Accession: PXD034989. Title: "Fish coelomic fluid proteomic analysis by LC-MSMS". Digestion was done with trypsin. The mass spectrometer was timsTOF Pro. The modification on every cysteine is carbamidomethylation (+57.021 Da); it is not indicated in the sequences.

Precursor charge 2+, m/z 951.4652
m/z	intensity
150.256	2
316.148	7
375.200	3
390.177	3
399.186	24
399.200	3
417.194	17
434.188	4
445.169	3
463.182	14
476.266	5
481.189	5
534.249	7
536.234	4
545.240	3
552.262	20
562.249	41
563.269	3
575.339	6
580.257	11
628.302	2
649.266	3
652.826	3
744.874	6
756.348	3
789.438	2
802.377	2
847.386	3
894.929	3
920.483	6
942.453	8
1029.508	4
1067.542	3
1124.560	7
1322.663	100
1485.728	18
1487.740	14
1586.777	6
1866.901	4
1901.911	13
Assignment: TDVTYPTGFMDVVSIEK, very strong, 99%
Elemental formula: C85H132N18O29S
Monoisotopic mass: 1900.9128 Da
Error: +1.6 ppm
Precursor neutral mass: 1900.916 Da
Residues whose order the peaks leave open: T1-V3, P6-T7, D11-V12, S14-K17
Peaks accounted for: {"1322.663": "y12", "562.249": "b5-H2O", "399.186": "b4-H2O", "552.262": "a5", "1485.728": "y13", "417.194": "b4", "1901.911": "precursor", "580.257": "b5", "942.453": "precursor-H2O²⁺", "1124.560": "y10", "316.148": "b3", "1586.777": "y14", "575.339": "y5", "920.483": "y8", "476.266": "y4", "652.826": "y12-H2O²⁺", "649.266": "internal-PTGFMD", "1067.542": "y9", "789.438": "y7"}